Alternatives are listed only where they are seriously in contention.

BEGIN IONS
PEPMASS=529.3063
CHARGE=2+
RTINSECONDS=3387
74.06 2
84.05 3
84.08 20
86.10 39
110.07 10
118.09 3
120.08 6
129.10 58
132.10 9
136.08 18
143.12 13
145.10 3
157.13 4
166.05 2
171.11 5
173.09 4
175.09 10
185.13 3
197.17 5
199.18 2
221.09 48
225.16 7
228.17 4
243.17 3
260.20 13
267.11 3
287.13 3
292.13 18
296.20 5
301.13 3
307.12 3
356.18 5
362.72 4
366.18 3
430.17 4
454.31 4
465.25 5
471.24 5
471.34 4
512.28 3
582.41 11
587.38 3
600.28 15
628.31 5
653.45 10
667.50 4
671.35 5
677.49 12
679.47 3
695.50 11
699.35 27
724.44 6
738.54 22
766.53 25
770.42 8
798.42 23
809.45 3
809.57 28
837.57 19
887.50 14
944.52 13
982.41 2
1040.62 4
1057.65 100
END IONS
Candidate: GLYHEVVKL
Estimated probability: 0.99
Theoretical neutral mass: 1056.5968 Da | Share of listed intensity explained: 34% | Bonds covered: 7 of 8 | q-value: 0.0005 | Order not fixed by the main ion series: G1-L2
Interpreted peaks:
m/z 86.10: imm. L/I
m/z 699.35: b6
m/z 798.42: b7
m/z 84.08: imm. K-NH3
m/z 136.08: imm. Y
m/z 600.28: b5
m/z 887.50: y7
m/z 143.12: a2
m/z 260.20: y2
m/z 110.07: imm. H
m/z 132.10: y1
m/z 770.42: a7
m/z 724.44: y6
m/z 465.25: internal HEVV
m/z 671.35: a6
m/z 171.11: b2
m/z 471.24: b4
m/z 362.72: y6++
m/z 430.17: internal YHE
m/z 587.38: y5
m/z 366.18: internal HEV
m/z 84.05: imm. E-H2O
m/z 243.17: y2-NH3

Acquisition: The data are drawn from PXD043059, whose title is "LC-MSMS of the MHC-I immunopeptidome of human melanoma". Organism: Homo sapiens. Recorded for this sample: extract: MHC class I immunoprecipitated peptides. Digestion: none; peptides measured without protease treatment. Spectra were acquired on orbitrap.